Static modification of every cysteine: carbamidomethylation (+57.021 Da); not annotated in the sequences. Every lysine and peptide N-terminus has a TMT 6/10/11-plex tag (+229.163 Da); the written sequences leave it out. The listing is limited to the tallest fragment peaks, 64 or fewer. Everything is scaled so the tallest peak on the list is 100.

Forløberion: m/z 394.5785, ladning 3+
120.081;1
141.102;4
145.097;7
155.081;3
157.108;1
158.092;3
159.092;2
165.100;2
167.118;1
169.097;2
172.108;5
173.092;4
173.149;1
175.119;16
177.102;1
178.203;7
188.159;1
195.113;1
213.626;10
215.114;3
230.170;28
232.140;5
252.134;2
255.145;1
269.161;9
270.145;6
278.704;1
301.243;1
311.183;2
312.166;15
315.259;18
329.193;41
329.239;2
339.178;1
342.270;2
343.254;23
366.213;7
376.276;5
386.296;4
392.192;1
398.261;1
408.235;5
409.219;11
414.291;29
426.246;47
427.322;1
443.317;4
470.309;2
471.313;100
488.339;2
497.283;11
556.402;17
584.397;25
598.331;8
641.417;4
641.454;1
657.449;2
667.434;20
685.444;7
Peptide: IAGITAPPGR
Confidence: 0.99
Mods: only the fixed ones
Molecular formula: C50[13C]4H93N14[15N]O14
Calculated mass: 1180.7131 Da
Cleavages seen: 9 of 9
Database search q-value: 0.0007
Residues the ladder does not order: none
Peaks accounted for:
120.081;1 (unknown)
141.102;4 (int. AP-CO)
145.097;7 (int. TA-CO)
155.081;3 (int. PG)
157.108;1 (y1-H2O)
158.092;3 (y1-NH3)
159.092;2 (unknown)
165.100;2 (y3 2+)
167.118;1 (int. PP-CO)
169.097;2 (int. AP)
172.108;5 (unknown)
173.092;4 (int. TA)
173.149;1 (unknown)
175.119;16 (y1)
177.102;1 (unknown)
178.203;7 (unknown)
188.159;1 (unknown)
195.113;1 (int. PP)
213.626;10 (y4 2+)
215.114;3 (y2-NH3)
230.170;28 (whole tag)
232.140;5 (y2)
252.134;2 (int. PPG)
255.145;1 (unknown)
269.161;9 (unknown)
270.145;6 (int. TAP)
278.704;1 (unknown)
301.243;1 (unknown)
311.183;2 (y3-H2O)
312.166;15 (y3-NH3)
315.259;18 (a1)
329.193;41 (y3)
329.239;2 (unknown)
339.178;1 (unknown)
342.270;2 (unknown)
343.254;23 (b1)
366.213;7 (unknown)
376.276;5 (unknown)
386.296;4 (a2)
392.192;1 (unknown)
398.261;1 (unknown)
408.235;5 (y4-H2O)
409.219;11 (y4-NH3)
414.291;29 (b2)
426.246;47 (y4)
427.322;1 (unknown)
443.317;4 (a3)
470.309;2 (unknown)
471.313;100 (b3)
488.339;2 (unknown)
497.283;11 (y5)
556.402;17 (a4)
584.397;25 (b4)
598.331;8 (y6)
641.417;4 (unknown)
641.454;1 (unknown)
657.449;2 (a5)
667.434;20 (b5-H2O)
685.444;7 (b5)

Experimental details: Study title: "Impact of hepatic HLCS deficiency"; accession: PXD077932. Taxonomy: Mus musculus. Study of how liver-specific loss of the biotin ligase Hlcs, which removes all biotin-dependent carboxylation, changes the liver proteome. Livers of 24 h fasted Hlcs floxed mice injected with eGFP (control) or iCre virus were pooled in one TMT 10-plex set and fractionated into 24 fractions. Protease: trypsin. Mass spectrometer: Orbitrap Fusion Lumos. Fragmentation method: HCD.